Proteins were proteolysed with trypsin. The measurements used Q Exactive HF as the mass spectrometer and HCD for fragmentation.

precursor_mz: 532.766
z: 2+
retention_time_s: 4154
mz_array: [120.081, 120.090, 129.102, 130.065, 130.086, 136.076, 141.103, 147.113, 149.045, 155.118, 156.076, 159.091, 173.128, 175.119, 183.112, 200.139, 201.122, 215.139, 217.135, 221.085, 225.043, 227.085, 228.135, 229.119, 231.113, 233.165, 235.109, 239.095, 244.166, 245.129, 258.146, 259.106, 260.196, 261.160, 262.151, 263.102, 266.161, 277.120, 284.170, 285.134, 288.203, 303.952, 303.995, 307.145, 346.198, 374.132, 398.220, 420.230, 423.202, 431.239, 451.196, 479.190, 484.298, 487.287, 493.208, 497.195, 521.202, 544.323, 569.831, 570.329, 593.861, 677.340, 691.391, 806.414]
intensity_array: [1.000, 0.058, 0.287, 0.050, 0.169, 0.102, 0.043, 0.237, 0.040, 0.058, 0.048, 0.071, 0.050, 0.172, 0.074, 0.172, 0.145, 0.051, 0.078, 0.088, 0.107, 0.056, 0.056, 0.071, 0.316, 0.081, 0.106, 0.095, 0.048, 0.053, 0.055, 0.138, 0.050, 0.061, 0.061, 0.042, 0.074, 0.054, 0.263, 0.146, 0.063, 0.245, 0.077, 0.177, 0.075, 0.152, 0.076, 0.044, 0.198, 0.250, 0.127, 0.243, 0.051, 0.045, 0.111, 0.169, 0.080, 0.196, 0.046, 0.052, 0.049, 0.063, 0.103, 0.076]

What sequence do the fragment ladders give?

The precursor ion at m/z 532.766 carries charge 2+, so its neutral mass is 1063.517 Da.

y series read C-terminus first; origin at water plus a proton (19.018):
y1 147.113: +128.095 = K
y2 284.170: +137.057 = H
y3 431.239: +147.069 = F
y4 544.323: +113.084 = L/I
y5 691.391: +147.068 = F
y6 806.414: +115.023 = D
The whole peptide (MH+) lies 258.11 above the last y ion, matching a gap that this step does not resolve

b-ion series, N-terminus onward, starting at 1.007 (a proton):
b2 259.106: +258.099 = tentatively E + E
b3 374.132: +115.026 = D
b4 521.202: +147.070 = F

That gives [gap 258.099]DFLFHK; these steps do not settle the rest. L is written for L/I.

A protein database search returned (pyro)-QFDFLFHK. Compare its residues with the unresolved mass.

- (pyro)-QF: calculated 258.100, observed 258.099
The whole peptide comes to 1063.513 Da, against 1063.517 measured.

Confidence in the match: 99%
Fragment annotation: y1 +K = 147.113 | y2 +H = 284.170 | y3 +F = 431.239 | y4 +L = 544.323 | y5 +F = 691.391 | y5 2+ = 346.198 | y6 +D = 806.414 | b2 +(pyro)-QF = 259.106 | b3 +D = 374.132 | b4 +F = 521.202 | y1-H2O = 129.102 | y1-NH3 = 130.086 | y2-H2O = 266.161 | b7-NH3 2+ = 451.196 | a2 = 231.113 | a4 = 493.208 | int FL-CO = 233.165 | int FD-CO = 235.109 | int FL = 261.160 | int FD = 263.102 | int FH = 285.134 | int LFH = 398.220 | imm(F) = 120.081